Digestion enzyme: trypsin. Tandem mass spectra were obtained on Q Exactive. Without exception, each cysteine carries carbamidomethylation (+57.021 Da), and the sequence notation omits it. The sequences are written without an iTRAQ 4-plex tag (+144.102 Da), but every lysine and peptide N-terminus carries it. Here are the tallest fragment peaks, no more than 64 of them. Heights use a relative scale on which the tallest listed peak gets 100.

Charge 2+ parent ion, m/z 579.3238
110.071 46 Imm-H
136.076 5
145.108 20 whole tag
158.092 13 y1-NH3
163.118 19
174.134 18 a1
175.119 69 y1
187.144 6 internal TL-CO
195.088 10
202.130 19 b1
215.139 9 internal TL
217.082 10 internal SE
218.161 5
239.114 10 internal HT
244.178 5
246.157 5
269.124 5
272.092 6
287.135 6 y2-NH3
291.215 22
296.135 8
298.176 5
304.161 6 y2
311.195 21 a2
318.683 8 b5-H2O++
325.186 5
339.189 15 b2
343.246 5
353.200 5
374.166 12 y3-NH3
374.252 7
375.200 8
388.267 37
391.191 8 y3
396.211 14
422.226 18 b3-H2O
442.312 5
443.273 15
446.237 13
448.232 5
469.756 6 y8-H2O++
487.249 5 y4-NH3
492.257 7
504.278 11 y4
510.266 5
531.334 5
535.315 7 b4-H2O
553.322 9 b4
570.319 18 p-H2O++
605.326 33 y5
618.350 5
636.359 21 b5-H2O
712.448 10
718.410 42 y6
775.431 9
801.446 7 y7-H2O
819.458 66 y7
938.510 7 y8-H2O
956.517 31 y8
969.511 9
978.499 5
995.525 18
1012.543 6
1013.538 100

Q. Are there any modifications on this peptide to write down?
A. No, there is none to report.

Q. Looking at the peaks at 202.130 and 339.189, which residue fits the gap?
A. A gap of 137.059 fits histidine (H), residue mass 137.059.

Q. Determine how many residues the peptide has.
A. It contains 9 residues.

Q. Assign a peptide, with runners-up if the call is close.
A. GHTLTLSER, 0.99